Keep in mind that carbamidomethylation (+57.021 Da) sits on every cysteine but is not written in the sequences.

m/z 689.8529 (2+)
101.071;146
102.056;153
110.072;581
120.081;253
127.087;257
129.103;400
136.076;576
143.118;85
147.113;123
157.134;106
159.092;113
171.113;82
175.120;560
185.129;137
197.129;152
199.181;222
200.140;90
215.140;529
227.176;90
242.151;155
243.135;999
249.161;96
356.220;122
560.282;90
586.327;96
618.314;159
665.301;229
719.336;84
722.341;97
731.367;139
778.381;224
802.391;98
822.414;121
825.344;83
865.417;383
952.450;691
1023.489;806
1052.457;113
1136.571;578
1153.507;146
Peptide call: IEIASSLNSTGMR - almost certain
Elemental formula: C56H99N17O21S | Monoisotopic mass: 1377.6922 Da | Precursor mass error: -0.7 ppm | Cleavages seen: 7 of 12 | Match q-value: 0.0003 | Precursor neutral mass: 1377.691 Da | Residues the ladder does not order: I1-E2, N8-M12
Fragment annotation:
m/z 102.056: imm. E
m/z 157.134: int. IA-CO
m/z 175.120: y1
m/z 185.129: int. IA
m/z 215.140: a2
m/z 243.135: b2
m/z 356.220: b3
m/z 560.282: y11-NH3(2+)
m/z 665.301: y6
m/z 778.381: y7
m/z 865.417: y8
m/z 952.450: y9
m/z 1023.489: y10
m/z 1136.571: y11

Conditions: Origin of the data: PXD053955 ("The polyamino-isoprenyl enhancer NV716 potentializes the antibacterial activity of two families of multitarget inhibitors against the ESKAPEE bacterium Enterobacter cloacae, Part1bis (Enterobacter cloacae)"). Sample origin: Enterobacter cloacae. Recorded for this sample: strain: ATCC 23355; material: cell lysate; extract: streptavidin enrichment of click-labelled proteins. The protein sample was treated with trypsin for digestion. Mass spectrometer used: Q Exactive Plus. Fragment m/z values are singly charged equivalents where a charge could be assigned, and as recorded otherwise.